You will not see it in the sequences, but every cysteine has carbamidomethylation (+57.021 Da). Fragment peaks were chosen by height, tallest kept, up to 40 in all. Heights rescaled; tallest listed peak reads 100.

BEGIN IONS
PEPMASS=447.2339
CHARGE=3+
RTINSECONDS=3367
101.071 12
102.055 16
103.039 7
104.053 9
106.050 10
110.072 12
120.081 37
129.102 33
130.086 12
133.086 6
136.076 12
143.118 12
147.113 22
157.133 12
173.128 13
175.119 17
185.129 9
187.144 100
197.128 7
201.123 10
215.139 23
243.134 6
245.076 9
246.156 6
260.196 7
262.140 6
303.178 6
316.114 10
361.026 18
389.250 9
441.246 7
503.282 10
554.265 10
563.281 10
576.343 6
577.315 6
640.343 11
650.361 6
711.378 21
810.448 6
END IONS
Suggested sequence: TLEDAVAHLQDK, probability 0.99
Monoisotopic mass: 1338.6779 Da | Matched intensity: 59% | Bond coverage: 8 of 11 | From protein: Ankyrin repeat protein 3 (GL50803_0061564, A0A644EY11) | Location: 965-976 | Observed mass: 1338.680 Da
What each peak is:
147.11: y_1
262.14: y_2
503.28: y_4
640.34: y_5
711.38: y_6
810.45: y_7
441.25: y_8²⁺
563.28: y_10²⁺
215.14: b_2
129.10: y_1-H2O
130.09: y_1-NH3
197.13: b_2-H2O
187.14: a_2
243.13: internal-LE
245.08: internal-ED
316.11: internal-EDA
101.07: imm(Q)
102.06: imm(E)
110.07: imm(H)

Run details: The sample under study is from Giardia lamblia ATCC 50803. Conditions of this sample: material: trophozoite cells; medium: TYI-S-33; strain: WB-C6; genotype: parental, metronidazole sensitive. Proteolysis was carried out with trypsin. Peptides were fragmented with HCD and the spectra were recorded on Q Exactive Plus.